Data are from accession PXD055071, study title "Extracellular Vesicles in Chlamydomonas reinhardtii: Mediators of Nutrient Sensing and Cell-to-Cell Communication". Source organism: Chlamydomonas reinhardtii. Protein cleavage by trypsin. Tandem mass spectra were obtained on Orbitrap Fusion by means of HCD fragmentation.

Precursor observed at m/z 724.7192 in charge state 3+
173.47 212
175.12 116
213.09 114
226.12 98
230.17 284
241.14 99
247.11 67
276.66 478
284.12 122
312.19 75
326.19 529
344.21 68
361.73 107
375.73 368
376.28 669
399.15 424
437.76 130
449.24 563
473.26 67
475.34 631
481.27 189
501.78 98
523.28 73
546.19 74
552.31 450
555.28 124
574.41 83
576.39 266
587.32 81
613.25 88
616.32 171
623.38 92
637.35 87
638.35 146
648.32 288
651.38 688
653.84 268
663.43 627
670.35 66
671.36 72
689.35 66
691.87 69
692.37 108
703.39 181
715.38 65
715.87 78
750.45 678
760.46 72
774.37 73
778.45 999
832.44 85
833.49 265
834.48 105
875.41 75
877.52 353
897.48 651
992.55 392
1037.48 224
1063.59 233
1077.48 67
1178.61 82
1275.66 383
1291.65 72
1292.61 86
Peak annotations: 213.09: PD internal | 230.17: tag ion | 241.14: b2 2+ | 247.11: VM[Oxidation] internal | 276.66: b3 2+ | 284.12: PDA internal | 326.19: b4 2+ | 344.21: b1 | 375.73: b5 2+ | 376.28: y1 | 399.15: PDAD internal | 449.24: b6 2+ | 475.34: y2 | 481.27: b2 | 552.31: b3 | 555.28: b8 2+ | 576.39: y3 | 613.25: PDADVD internal | 623.38: a4 | 648.32: b10 2+ | 651.38: b4 | 663.43: y4 | 703.39: precursor-CH4SO 3+ | 750.45: b5 | 778.45: y5 | 877.52: y6 | 897.48: b6 | 992.55: y7 | 1063.59: y8 | 1178.61: y9 | 1275.66: y10
Interpretation: [TMT6plex]-NHAVVM[Oxidation]PDADVDSTVK[TMT6plex]
ID confidence: 99%
Alternatives: none
Molecular formula: C87[13C]8H156N22[15N]2O31S
Explained intensity: 76%
Bonds covered: 15 of 15
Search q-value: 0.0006
From protein: methylmalonate-semialdehyde dehydrogenase (CoA acylating) (CHLRE_16g675650v5, A8J3L9)
Position in protein: 284-299
Measured neutral mass: 2171.136 Da